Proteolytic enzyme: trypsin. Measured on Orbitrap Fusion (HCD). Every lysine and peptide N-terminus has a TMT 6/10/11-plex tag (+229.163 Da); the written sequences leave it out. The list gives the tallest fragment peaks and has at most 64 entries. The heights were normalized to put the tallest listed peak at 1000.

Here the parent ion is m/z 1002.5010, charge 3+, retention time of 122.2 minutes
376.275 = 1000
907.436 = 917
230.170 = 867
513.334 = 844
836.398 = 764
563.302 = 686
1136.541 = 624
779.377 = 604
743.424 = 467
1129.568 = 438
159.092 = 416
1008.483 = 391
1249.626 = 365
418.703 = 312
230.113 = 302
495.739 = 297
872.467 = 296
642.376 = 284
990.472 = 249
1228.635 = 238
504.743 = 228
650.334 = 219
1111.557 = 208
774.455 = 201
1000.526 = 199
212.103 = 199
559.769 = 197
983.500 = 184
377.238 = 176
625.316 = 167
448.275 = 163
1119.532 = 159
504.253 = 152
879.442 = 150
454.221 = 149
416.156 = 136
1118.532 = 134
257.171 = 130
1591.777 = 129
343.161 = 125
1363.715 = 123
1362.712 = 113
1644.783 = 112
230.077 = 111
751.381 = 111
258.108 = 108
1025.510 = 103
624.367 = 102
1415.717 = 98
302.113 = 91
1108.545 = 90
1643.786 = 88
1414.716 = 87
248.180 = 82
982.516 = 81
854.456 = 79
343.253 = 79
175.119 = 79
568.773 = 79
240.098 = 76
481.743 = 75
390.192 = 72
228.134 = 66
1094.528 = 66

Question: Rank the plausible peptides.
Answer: FADSEGATQLINDWVEQETEHK (confidence 99%)

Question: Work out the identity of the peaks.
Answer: {"159.092": "imm W", "212.103": "TQ-H2O internal", "228.134": "IN internal", "230.077": "ND internal", "230.113": "TQ internal", "230.170": "whole tag", "240.098": "EQ-H2O internal", "257.171": "y2(2+)", "258.108": "EQ internal", "302.113": "DW internal", "343.161": "IND internal", "376.275": "y1", "377.238": "b1", "416.156": "NDW internal", "448.275": "b2", "513.334": "y2", "563.302": "b3", "624.367": "y3-H2O", "642.376": "y3", "650.334": "b4", "743.424": "y4", "751.381": "a5", "779.377": "b5", "836.398": "b6", "854.456": "y5-H2O", "872.467": "y5", "879.442": "a7", "907.436": "b7", "982.516": "y6-H2O", "983.500": "y6-NH3", "990.472": "b8-H2O", "1000.526": "y6", "1008.483": "b8", "1108.545": "a9", "1111.557": "y7-H2O", "1118.532": "b9-H2O", "1119.532": "b9-H2O M+1", "1129.568": "y7", "1136.541": "b9", "1228.635": "y8", "1249.626": "b10", "1362.712": "b11", "1363.715": "b11 M+1", "1414.716": "y9", "1415.717": "y9 M+1", "1591.777": "b13", "1643.786": "y11", "1644.783": "y11 M+1"}